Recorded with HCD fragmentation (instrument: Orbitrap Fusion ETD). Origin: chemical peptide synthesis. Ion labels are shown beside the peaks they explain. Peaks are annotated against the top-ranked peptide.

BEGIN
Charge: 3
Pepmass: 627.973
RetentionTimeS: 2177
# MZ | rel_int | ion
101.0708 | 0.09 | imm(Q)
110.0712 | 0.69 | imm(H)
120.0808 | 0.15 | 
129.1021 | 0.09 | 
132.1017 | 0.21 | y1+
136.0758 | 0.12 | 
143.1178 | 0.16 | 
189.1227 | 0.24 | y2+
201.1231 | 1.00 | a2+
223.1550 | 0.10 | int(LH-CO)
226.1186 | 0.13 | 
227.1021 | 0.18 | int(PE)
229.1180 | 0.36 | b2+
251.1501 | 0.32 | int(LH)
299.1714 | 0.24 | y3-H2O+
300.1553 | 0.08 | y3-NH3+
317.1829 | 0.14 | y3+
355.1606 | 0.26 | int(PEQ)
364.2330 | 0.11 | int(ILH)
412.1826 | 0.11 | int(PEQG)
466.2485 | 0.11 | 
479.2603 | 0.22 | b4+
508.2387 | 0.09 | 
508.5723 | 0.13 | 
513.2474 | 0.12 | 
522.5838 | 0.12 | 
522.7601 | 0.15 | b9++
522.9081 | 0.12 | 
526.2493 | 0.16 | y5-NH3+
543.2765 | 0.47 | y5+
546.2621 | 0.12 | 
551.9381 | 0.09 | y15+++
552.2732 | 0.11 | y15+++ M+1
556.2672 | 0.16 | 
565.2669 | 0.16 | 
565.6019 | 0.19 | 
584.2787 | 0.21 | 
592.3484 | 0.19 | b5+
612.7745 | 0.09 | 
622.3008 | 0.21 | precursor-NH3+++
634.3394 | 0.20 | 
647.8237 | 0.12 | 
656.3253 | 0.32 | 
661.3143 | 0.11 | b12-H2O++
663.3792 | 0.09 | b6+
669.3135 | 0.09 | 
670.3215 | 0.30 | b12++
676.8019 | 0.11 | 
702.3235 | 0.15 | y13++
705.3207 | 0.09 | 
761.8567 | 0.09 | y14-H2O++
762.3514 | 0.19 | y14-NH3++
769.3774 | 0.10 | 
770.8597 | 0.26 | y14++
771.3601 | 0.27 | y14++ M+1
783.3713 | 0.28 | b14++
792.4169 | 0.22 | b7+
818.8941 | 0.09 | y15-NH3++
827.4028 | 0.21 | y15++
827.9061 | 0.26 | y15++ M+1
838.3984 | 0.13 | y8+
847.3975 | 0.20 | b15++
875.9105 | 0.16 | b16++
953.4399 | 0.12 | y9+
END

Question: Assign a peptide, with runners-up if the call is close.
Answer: DILHLAEHDGTHPEQGL
Confidence in the match: confident